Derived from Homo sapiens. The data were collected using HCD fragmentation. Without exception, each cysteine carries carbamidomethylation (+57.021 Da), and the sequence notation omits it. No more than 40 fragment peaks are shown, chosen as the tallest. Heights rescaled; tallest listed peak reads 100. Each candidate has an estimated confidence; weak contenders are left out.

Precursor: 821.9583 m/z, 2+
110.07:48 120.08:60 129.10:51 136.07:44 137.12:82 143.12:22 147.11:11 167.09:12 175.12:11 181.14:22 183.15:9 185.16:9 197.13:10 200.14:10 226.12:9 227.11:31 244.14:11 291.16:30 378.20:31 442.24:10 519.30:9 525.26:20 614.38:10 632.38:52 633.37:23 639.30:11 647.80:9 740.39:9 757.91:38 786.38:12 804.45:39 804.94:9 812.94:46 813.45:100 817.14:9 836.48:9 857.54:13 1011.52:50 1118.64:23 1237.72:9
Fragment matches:
mz,ion
147.11,y1
291.16,y3
378.20,y4
525.26,y5
639.30,y6
786.38,y7
1011.52,y9
244.14,b2
519.30,b4
632.38,b5
857.54,b7
1118.64,b9
633.37,b10 2+
129.10,y1-H2O
227.11,b2-NH3
614.38,b5-H2O
740.39,b13-NH3 2+
812.94,p-H2O 2+
813.45,p-NH3 2+
120.08,Imm-F
Match: SRFKLPKFNFSGSK
Conf.: 0.99
Alternatives: none in contention
PTMs: none
Molecular formula: C77H119N21O19
Mass error: +1.8 ppm
Share of listed intensity explained: 59%
Backbone bonds with an ion: 9 of 13
Source protein: Neuroblast differentiation-associated protein AHNAK (AHNAK, Q09666)
Observed mass: 1641.902 Da
Stretches of unproven order: S1-R2, F3-K4, P6-K7, G12-S13